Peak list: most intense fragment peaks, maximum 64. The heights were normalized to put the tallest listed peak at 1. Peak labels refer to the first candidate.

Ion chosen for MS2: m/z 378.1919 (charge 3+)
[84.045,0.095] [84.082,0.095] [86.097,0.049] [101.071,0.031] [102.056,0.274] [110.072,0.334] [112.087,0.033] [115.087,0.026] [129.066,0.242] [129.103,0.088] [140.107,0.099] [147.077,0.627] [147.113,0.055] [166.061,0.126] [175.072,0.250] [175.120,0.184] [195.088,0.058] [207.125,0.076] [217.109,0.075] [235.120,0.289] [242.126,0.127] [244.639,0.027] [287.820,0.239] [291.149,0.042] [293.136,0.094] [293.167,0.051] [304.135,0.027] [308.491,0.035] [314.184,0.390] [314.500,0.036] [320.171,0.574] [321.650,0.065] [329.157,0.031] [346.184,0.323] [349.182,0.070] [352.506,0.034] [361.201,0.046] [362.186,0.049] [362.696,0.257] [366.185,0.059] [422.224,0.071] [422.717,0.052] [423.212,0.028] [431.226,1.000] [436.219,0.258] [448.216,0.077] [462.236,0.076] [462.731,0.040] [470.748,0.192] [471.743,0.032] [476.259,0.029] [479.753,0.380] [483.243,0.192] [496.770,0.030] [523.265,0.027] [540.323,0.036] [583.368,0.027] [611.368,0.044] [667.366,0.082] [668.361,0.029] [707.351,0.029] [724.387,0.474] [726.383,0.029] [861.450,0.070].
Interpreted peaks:
175.120	y1+ +R
346.184	y3+ +GN
483.243	y4+ +H
242.126	y4++
667.366	y5+ +K(prop)
724.387	y6+ +G
362.696	y6++
861.450	y7+ +H
431.226	y7++
287.820	y7+++
479.753	y8++ +P
320.171	y8+++
523.265	y9++ +S
349.182	y9+++
175.072	b2+ +SS
329.157	y3-NH3+
422.717	y7-NH3++
147.077	a2+
195.088	int HG
207.125	int PH-CO
235.120	int PH
476.259	int PHGK(prop)
110.072	imm H
112.087	imm R-NH3
Best candidate: SSPHGK(prop)HGNR, probable, 90%
Mods: propionylation on K6; Theoretical neutral mass: 1131.5534 Da; Bond coverage: 8 of 9; Neutral mass: 1131.554 Da

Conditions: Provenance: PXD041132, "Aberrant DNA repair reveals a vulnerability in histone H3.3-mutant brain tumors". The sample material stems from Homo sapiens. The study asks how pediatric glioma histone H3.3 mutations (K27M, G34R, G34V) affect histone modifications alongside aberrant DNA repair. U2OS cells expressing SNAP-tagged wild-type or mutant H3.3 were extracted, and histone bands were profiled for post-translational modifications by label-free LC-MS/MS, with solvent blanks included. Sample details: strain: U2OS; material: cells (histone gel bands from total extract). The enzyme used for digestion was trypsin. Instrument and fragmentation method: Q Exactive HF, HCD.